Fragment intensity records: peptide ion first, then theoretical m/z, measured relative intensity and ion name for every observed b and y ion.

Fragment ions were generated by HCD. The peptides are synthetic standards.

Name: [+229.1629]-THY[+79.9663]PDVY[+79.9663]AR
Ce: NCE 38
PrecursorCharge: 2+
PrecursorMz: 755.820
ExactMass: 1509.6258
mz	relative abundance	Ion
175.119	56	y1
246.156	20	y2
331.218	46	b1
404.683	1	b4++
462.197	32	b5++
468.277	51	b2
489.186	19	y3
511.731	14	b6++
588.254	100	y4
590.715	9	y8++
633.246	13	b7++
668.764	4	b8++
703.281	8	y5
711.306	34	b3
800.334	78	y6
808.359	1	b4
923.386	31	b5
1022.455	6	b6
1043.364	10	y7
1180.422	7	y8
1265.484	3	b7
1336.521	5	b8
END

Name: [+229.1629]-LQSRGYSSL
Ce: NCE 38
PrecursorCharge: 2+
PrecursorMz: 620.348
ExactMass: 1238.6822
mz	relative abundance	Ion
132.102	44	y1
219.134	98	y2
306.166	21	y3
343.254	79	b1
357.727	93	b4++
386.237	31	b5++
467.769	34	b6++
471.313	74	b2
511.285	52	b7++
554.801	100	b8++
558.345	34	b3
682.352	10	y6
714.446	8	b4
769.384	31	y7
897.442	95	y8
934.531	7	b6
1021.563	5	b7
END

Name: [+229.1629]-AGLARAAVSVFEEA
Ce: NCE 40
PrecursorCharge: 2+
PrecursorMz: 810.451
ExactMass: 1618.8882
mz	relative abundance	Ion
219.098	6	y2
301.207	37	b1
348.140	3	y3
420.766	20	b7++
470.301	19	b8++
513.817	100	b9++
542.350	21	b4
563.351	60	b10++
636.885	60	b11++
698.451	7	b5
701.406	68	b12++
765.927	17	b13++
840.525	10	b7
939.594	9	b8
1026.626	29	b9
1125.694	18	b10
1272.763	5	b11
1319.695	11	y13
1401.805	4	b12
END

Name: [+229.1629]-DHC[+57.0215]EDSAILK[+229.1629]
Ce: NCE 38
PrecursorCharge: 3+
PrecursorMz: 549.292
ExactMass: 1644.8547
mz	relative abundance	Ion
241.632	5	b2++
245.184	1	y2++
321.647	21	b3++
345.197	14	b1
376.276	64	y1
386.168	29	b4++
443.682	68	b5++
482.256	39	b2
487.198	48	b6++
489.360	100	y2
522.716	10	b7++
602.444	25	y3
642.287	5	b3
673.481	8	y4
760.513	6	y5
771.329	2	b4
875.540	3	y6
886.356	4	b5
973.388	3	b6
1044.425	4	b7
END

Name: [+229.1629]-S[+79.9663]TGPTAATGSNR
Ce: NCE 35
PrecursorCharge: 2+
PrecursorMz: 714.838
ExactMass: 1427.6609
mz	relative abundance	Ion
175.119	81	y1
289.162	13	y2
397.169	76	b1
433.215	30	y4
437.723	9	y9++
534.263	37	y5
555.238	31	b3
605.300	40	y6
676.337	39	y7
874.438	64	y9
895.412	18	b7
931.459	78	y10
1032.507	100	y11
1140.514	10	b10
END

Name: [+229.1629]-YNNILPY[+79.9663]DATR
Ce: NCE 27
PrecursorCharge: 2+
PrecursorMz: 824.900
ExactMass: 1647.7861
mz	relative abundance	Ion
175.119	31	y1
276.167	15	y2
347.204	89	y3
393.234	25	b1
507.276	15	b2
621.319	23	b3
734.403	58	b4
802.313	80	y6
847.488	100	b5
915.397	45	y7
1028.481	9	y8
1142.524	8	y9
1256.567	9	y10
1302.597	23	b8
1474.682	5	b10
END

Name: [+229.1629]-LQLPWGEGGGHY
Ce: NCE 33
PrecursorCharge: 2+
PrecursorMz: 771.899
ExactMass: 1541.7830
mz	relative abundance	Ion
319.140	60	y2
343.254	27	b1
376.162	14	y3
433.183	11	y4
471.313	65	b2
490.204	31	y5
584.397	100	b3
619.247	7	y6
676.269	23	y7
681.362	52	b11++
862.348	5	y8
867.529	23	b5
924.550	13	b6
959.401	40	y9
1053.593	26	b7
1072.485	6	y10
1110.615	12	b8
1167.636	20	b9
1200.543	3	y11
1224.657	61	b10
END

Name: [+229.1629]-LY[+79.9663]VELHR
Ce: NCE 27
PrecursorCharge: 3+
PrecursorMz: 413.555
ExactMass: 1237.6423
mz	relative abundance	Ion
156.593	20	y2++
175.119	36	y1
213.135	39	y3++
277.656	6	y4++
312.178	71	y2
327.190	2	y5++
343.254	38	b1
425.262	65	y3
532.773	3	b6++
554.305	44	y4
586.284	100	b2
653.373	6	y5
685.352	49	b3
814.395	52	b4
927.479	9	b5
END

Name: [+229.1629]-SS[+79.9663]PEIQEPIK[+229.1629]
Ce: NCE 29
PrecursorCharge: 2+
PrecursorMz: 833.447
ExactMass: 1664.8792
mz	relative abundance	Ion
317.202	21	b1
376.276	60	y1
484.201	50	b2
489.360	4	y2
586.413	100	y3
710.296	11	b4
715.455	23	y4
823.380	12	b5
843.514	23	y5
951.439	7	b6
956.598	15	y6
1080.481	12	b7
1182.693	69	y8
1290.618	3	b9
END

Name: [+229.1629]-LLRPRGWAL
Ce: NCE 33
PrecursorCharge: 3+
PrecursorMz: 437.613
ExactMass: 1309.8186
mz	relative abundance	Ion
132.102	100	y1
203.139	32	y2
306.723	72	b3++
343.254	25	b1
428.251	5	y7++
433.300	13	b5++
456.338	22	b2
461.811	25	b6++
484.793	13	y8++
554.851	20	b7++
590.369	17	b8++
612.439	2	b3
699.394	38	y6
END